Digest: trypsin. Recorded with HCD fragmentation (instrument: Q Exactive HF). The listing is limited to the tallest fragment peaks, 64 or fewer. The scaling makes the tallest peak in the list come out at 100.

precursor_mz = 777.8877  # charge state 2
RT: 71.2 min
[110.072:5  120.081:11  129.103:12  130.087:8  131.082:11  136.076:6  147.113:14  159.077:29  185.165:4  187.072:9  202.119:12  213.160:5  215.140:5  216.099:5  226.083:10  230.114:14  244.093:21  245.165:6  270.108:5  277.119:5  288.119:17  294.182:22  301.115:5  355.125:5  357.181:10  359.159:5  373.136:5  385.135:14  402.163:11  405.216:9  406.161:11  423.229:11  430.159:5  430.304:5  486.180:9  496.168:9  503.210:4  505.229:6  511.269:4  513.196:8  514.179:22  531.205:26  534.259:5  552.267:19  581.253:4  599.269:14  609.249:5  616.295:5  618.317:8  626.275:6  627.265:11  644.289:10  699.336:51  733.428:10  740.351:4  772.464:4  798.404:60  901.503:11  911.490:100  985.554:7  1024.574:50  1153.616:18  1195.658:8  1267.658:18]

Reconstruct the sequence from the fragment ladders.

The precursor at m/z 777.8877 with charge 2+ has a neutral mass of 1553.761 Da.

y series (read from the C-terminus; start 19.018, water plus a proton):
y1 147.113: +128.095 = K
y2 294.182: +147.069 = F
y3 423.229: +129.047 = E
y4 552.267: +129.038 = E
y5 699.336: +147.069 = F
y6 798.404: +99.068 = V
y7 911.490: +113.086 = L/I
y8 1024.574: +113.084 = L/I
y9 1153.616: +129.042 = E
y10 1267.658: +114.042 = N
The last y ion falls 287.11 short of MH+, which corresponds to a gap consistent with T + W

b ladder, read from the N-terminal end, beginning with a proton (1.007):
b2 159.077: +158.070 = a gap consistent with A + S, or G + T
b3 288.119: +129.042 = E
b4 402.163: +114.044 = N
b5 531.205: +129.042 = E
b6 644.289: +113.084 = L/I

So far the sequence reads [158.070 Da]ENELLVFEEFK, with masses in place of the unread parts. L = Leu or Ile.

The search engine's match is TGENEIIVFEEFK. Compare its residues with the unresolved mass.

Gap 158.070 -> TG (158.069)
The peptide's calculated mass is 1553.761 Da.

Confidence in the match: 99%
Peak assignments: 911.490 (y7); 798.404 (y6); 699.336 (y5); 1024.574 (y8); 159.077 (b2); 531.205 (b5); 294.182 (y2); 514.179 (b5-NH3); 244.093 (internal-EN); 552.267 (y4); 1267.658 (y10); 1153.616 (y9); 288.119 (b3); 385.135 (b4-NH3); 147.113 (y1); 129.103 (y1-H2O); 627.265 (b6-NH3); 131.082 (a2); 120.081 (immonium F); 402.163 (b4); 406.161 (internal-FEE); 423.229 (y3); 226.083 (internal-EN-H2O); 644.289 (b6); 187.072 (internal-GE); 405.216 (y3-H2O); 513.196 (b5-H2O); 130.087 (y1-NH3); 626.275 (b6-H2O); 505.229 (internal-VFEE); 301.115 (internal-GEN); 277.119 (internal-FE); 534.259 (y4-H2O); 355.125 (internal-ENE-H2O); 616.295 (a6); 216.099 (internal-EN-CO); 430.159 (internal-GENE); 373.136 (internal-ENE); 213.160 (internal-IV); 270.108 (b3-H2O); 740.351 (b7-NH3); 503.210 (a5); 185.165 (internal-IV-CO)